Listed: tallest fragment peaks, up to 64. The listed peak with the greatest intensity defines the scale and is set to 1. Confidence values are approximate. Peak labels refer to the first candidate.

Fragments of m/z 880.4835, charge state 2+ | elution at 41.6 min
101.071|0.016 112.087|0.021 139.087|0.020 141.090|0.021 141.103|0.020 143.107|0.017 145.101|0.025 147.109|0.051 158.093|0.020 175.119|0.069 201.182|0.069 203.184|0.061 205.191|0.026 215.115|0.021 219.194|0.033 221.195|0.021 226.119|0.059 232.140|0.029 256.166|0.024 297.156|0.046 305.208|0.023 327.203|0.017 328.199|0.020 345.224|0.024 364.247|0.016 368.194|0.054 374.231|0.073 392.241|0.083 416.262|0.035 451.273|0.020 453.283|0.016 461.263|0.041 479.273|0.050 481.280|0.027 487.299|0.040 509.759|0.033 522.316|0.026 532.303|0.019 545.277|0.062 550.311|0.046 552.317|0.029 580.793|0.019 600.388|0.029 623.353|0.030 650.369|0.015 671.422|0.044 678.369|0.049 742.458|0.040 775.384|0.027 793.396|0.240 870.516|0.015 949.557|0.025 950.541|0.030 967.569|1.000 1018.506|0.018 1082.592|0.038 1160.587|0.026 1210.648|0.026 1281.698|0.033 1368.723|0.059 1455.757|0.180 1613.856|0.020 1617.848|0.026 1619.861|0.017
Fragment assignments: y1 at 175.12, y2 at 232.14, y3 at 345.22, y4 at 416.26, y5 at 487.30, y6 at 600.39, y7 at 671.42, y8 at 742.46, y9 at 870.52, y10 at 967.57, y11 at 1082.59, y12 at 1210.65, y13 at 1281.70, y14 at 1368.72, b1 at 392.24, b2 at 479.27, b3 at 550.31, b4 at 678.37, b5 at 793.40, b7 at 1018.51, b9 at 1160.59, y1-NH3 at 158.09, y2-NH3 at 215.12, y3-NH3 at 328.20, y10-NH3 at 950.54, b2-H2O at 461.26, b3-H2O at 532.30, b5-H2O at 775.38, a1 at 364.25, a2 at 451.27, a3 at 522.32, internal PQ at 226.12, internal AAL at 256.17, internal PQA at 297.16, internal AALA at 327.20, internal PQAA at 368.19, internal PQAAL at 481.28, internal PQAALA at 552.32, immonium Q at 101.07, immonium R-NH3 at 112.09
Possible peptides: {"(itraq8)-SSAQDPQAALAALGR": 0.99}
Modified residues: an iTRAQ 8-plex tag on the N-terminus
Chemical formula: C67[13C]7H126N23[15N]O25
Mass error: -0.4 ppm
Share of listed intensity explained: 74%
Bonds covered: 14 of 14
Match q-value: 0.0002

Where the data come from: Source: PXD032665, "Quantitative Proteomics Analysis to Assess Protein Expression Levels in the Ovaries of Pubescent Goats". Biological source: Capra hircus. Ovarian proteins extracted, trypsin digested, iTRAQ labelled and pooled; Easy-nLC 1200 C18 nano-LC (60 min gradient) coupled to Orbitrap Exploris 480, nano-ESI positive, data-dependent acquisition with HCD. Sample conditions: strain: Anhui white goat; material: ovary; itraq mix: prepubertal and pubertal ovaries. Protease for the digest: trypsin.